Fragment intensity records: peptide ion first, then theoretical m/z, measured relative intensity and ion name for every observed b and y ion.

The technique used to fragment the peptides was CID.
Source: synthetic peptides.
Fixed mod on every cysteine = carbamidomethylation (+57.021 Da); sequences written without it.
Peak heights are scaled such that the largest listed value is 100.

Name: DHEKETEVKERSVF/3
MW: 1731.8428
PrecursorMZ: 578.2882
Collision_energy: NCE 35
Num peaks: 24
166.086 3 y1
253.093 24 b2
382.136 11 b3
383.216 16 y6++
432.751 90 y7++
435.185 5 b7++
484.720 21 b8++
497.272 5 y8++
508.288 32 y4
510.231 5 b4
547.796 63 y9++
548.767 16 b9++
612.317 13 y10++
613.288 3 b10++
637.330 55 y5
639.273 11 b5
676.364 58 y11++
734.855 3 b12++
740.886 100 y12++
765.425 37 y6
784.389 26 b13++
864.494 16 y7
869.364 26 b7
968.432 11 b8

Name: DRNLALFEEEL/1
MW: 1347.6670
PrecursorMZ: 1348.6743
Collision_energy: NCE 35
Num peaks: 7
666.298 2 y5
683.383 2 b6
830.452 3 b7
959.495 17 b8
1088.537 14 b9
1217.580 16 b10
1233.647 100 y10

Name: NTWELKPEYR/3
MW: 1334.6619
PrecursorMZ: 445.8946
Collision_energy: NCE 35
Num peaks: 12
216.098 16 b2
282.642 19 y4++
338.182 8 y2
346.690 8 y5++
386.703 5 b6++
402.177 11 b3
403.232 35 y6++
467.753 24 y7++
560.793 100 y8++
564.278 22 y4
611.317 11 y9++
644.304 5 b5

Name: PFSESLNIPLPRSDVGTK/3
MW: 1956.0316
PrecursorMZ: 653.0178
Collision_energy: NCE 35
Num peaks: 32
245.128 7 b2
260.142 1 y5++
303.658 3 y6++
332.160 3 b3
404.250 15 y4
430.235 1 y8++
461.203 5 b4
486.777 2 y9++
519.277 3 y5
535.304 14 y10++
548.235 3 b5
591.846 10 y11++
606.309 3 y6
661.319 2 b6
676.372 1 b12++
705.409 9 y13++
719.888 2 b13++
748.925 26 y14++
762.410 6 y7
775.362 4 b7
777.402 13 b14++
813.446 12 y15++
826.936 3 b15++
855.446 6 b16++
856.963 100 y16++
859.463 6 y8
888.446 4 b8
905.970 3 b17++
930.497 21 y17++
972.547 1 y9
985.499 1 b9
1069.600 6 y10

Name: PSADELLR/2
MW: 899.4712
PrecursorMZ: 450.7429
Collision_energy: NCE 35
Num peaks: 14
175.119 12 y1
185.092 21 b2
256.129 5 b3
288.203 12 y2
371.156 26 b4
401.287 26 y3
402.217 5 y7++
500.199 5 b5
530.330 38 y4
613.283 4 b6
645.357 33 y5
716.394 100 y6
726.367 6 b7
803.426 87 y7

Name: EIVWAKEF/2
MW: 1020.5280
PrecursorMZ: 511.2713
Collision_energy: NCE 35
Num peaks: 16
166.086 9 y1
243.134 19 b2
295.129 4 y2
340.674 10 y5++
342.202 9 b3
364.211 2 b6++
390.208 27 y6++
423.224 59 y3
428.732 3 b7++
494.261 100 y4
528.282 5 b4
599.319 6 b5
680.340 86 y5
727.414 6 b6
779.409 39 y6
856.456 15 b7

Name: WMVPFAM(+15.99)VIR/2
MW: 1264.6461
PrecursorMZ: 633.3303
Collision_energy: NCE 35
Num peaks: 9
318.127 37 b2
417.195 30 b3
425.236 6 y7++
474.770 14 y8++
605.344 4 y5
752.412 1 y6
849.465 100 y7
948.534 19 y8
1091.542 1 b9

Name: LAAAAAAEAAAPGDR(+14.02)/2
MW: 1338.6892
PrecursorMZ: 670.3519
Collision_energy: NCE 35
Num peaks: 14
398.240 2 b5
458.236 100 y4
469.277 5 b6
529.273 53 y5
540.314 5 b7
578.291 6 y13++
600.310 20 y6
740.394 20 b9
800.390 9 y8
811.431 50 b10
871.427 7 y9
882.468 79 b11
942.464 4 y10
1013.501 2 y11

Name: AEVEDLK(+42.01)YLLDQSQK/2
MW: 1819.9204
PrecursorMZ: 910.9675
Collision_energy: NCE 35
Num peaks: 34
275.171 2 y2
300.155 7 b3
362.203 19 y3
414.211 8 b7++
429.198 4 b4
490.262 14 y4
497.764 2 y8++
544.225 9 b5
605.289 100 y5
608.827 3 b10++
639.359 6 y10++
657.309 13 b6
666.340 2 b11++
696.872 5 y11++
718.373 49 y6
761.393 16 y12++
773.885 4 b13++
810.928 24 y13++
827.415 59 b7
831.457 56 y7
837.915 10 b14++
875.449 19 y14++
990.478 35 b8
994.520 82 y8
1103.562 48 b9
1164.626 36 y9
1216.646 82 b10
1277.710 10 y10
1331.673 17 b11
1392.737 12 y11
1459.731 25 b12
1521.780 3 y12
1546.764 12 b13
1674.822 12 b14

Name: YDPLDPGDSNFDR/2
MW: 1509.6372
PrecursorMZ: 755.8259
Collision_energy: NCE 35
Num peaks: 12
489.234 4 b4
511.712 2 y9++
604.261 29 b5
616.781 100 y11++
638.289 4 y5
674.294 2 y12++
810.338 1 y7
873.362 1 b8
907.390 73 y8
1022.417 13 y9
1135.501 1 y10
1232.554 4 y11